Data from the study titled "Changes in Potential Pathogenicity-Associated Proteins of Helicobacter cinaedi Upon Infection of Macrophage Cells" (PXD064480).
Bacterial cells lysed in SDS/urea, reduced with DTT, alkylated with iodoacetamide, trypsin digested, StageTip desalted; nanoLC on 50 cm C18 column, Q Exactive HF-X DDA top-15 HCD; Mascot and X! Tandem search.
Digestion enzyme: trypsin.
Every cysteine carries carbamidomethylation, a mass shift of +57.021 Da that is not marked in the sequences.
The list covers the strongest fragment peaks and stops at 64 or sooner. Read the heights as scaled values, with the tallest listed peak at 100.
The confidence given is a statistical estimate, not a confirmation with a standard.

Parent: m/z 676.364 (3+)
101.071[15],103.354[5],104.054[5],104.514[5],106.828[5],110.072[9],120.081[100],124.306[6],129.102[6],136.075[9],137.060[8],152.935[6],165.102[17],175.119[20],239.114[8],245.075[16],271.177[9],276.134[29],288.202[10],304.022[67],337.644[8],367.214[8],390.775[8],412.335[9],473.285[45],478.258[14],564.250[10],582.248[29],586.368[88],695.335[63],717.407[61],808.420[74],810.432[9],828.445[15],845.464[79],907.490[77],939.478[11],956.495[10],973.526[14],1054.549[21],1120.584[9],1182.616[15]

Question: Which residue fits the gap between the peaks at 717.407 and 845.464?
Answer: The step is 128.057; glutamine (Q) has residue mass 128.059 and matches it.

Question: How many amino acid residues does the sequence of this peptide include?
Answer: Length: 17 residues.

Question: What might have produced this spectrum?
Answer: DEVTHLLVFQQMINALR
Chance of being right: 0.99

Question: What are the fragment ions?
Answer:
imm Q 101.071
imm M 104.054
imm H 110.072
imm F 120.081
y_1 175.119
int TH 239.114
b_2 245.075
y_2-NH3 271.177
int FQ 276.134
y_2 288.202
y_4 473.285
b_5 582.248
y_5 586.368
b_6 695.335
y_6 717.407
b_7 808.420
y_7-NH3 828.445
y_7 845.464
b_8 907.490
y_8-NH3 956.495
y_8 973.526
b_9 1054.549
y_9 1120.584
b_10 1182.616

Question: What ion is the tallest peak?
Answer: m/z 120.081 = imm F; the immonium ion of phenylalanine.

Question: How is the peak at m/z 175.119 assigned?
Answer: m/z 175.119 is assigned as y_1, that is, the last residue (R), charge 1+.